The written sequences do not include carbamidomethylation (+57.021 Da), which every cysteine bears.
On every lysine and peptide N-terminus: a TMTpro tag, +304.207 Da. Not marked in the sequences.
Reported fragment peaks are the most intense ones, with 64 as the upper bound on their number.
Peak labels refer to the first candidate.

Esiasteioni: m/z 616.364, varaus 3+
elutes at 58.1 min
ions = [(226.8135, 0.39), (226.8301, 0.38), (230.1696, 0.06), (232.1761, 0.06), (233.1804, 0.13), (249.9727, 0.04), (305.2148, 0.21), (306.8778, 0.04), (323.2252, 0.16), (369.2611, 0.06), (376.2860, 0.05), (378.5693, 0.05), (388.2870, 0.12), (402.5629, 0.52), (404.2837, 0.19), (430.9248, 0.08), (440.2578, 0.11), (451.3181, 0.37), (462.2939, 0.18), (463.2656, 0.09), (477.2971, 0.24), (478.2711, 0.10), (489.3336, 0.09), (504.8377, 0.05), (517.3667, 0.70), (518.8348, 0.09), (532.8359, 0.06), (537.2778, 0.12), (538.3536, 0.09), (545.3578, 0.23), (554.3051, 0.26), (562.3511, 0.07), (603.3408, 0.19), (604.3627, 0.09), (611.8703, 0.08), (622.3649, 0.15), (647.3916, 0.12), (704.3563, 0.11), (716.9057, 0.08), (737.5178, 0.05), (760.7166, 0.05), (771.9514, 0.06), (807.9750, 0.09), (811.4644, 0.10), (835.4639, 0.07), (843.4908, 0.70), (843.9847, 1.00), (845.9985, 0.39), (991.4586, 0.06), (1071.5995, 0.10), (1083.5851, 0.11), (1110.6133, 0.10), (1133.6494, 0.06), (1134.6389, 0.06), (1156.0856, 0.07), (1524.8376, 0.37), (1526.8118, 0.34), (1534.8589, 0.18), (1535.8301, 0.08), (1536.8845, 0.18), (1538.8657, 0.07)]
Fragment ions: whole tag 305.2148; b2 489.3336; b4^2 518.8348; y5-NH3 537.2778; y5 554.3051; b3 604.3627; b5^2 611.8703; y8^2 622.3649; b6^2 647.3916
Possible peptides: {"AIDKWAPPGQR": 0.90}
Chemical formula: C72[13C]14H137N19[15N]4O21
Calculated mass: 1846.0710 Da

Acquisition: The peptides come from proteins digested with trypsin. The mass spectrometer was Orbitrap Fusion Lumos.